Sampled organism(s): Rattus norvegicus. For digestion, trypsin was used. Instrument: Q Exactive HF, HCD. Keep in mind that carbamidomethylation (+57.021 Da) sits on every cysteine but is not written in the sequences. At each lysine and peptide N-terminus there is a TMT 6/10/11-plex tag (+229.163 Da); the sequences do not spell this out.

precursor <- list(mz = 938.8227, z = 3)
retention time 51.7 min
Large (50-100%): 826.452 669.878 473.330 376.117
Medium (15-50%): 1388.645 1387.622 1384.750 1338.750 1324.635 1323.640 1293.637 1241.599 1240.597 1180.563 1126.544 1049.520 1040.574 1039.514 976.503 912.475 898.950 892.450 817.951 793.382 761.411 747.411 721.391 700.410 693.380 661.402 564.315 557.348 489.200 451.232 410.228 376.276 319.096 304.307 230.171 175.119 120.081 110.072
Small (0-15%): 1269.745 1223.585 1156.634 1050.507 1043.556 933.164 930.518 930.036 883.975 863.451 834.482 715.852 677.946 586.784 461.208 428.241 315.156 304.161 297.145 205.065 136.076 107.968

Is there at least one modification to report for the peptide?
No, none.

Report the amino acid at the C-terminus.
Lysine (K)

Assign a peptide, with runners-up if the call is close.
DELLTNQLIDHLMGESDGMPK
Probability correct: 0.99

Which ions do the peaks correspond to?
immonium H 110.072
tag ion 230.171
y1 376.276
y2 473.330
b4 700.410
y11^2+ 715.852
b11^2+ 761.411
b12^2+ 817.951
y6 863.451
b15^2+ 976.503
b7 1043.556
y8 1049.520
b8 1156.634
y9 1180.563
b9 1269.745
y10 1293.637
b10 1384.750

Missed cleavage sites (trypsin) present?
No site was missed.

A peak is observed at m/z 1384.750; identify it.
Peak at m/z 1384.750, assigned b10: the first 10 residues (DELLTNQLID), charge 1+.

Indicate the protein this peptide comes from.
WD repeat-containing protein 19 (Wdr19, F1LV01), residues 1067 to 1087.